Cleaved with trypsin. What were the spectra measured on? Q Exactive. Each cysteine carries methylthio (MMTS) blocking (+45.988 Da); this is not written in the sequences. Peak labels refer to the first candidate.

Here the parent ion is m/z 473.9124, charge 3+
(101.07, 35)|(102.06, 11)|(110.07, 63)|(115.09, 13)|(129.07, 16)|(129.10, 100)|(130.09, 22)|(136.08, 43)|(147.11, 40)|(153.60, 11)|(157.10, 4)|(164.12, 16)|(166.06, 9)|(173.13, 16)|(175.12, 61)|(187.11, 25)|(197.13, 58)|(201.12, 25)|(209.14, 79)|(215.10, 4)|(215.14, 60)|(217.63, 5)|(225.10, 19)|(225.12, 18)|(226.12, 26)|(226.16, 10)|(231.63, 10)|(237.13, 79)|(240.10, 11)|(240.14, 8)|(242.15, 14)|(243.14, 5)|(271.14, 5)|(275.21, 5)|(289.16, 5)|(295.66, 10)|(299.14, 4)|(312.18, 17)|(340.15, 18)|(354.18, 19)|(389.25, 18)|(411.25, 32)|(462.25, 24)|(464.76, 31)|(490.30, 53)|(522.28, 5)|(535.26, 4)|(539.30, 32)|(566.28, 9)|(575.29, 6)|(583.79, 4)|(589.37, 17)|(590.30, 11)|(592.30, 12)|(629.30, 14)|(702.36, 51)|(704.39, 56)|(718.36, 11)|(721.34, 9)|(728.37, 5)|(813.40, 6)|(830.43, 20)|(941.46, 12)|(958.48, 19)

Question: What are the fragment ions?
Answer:
m/z 101.07: imm(Q)
m/z 110.07: imm(H)
m/z 136.08: imm(Y)
m/z 175.12: y1
m/z 197.13: internal VP
m/z 209.14: a2
m/z 226.12: internal PQ
m/z 231.63: b4++
m/z 237.13: b2
m/z 295.66: b5++
m/z 312.18: y2
m/z 354.18: internal PQQ
m/z 411.25: y3
m/z 462.25: b4
m/z 522.28: y4-NH3
m/z 535.26: y8-NH3++
m/z 539.30: y4
m/z 583.79: y9-NH3++
m/z 590.30: b5
m/z 592.30: y9++
m/z 702.36: y5
m/z 718.36: b6
m/z 813.40: y6-NH3
m/z 830.43: y6
m/z 941.46: y7-NH3
m/z 958.48: y7

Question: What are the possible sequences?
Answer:
#1 HVPQQQYQVHR, 0.99
Further peaks fit a co-eluting peptide: EIDVTGGKK, charge 2, m/z 473.76; its peaks: y1 147.11, y2 275.21, y4 389.25, y5 490.30, y6 589.37, y7 704.39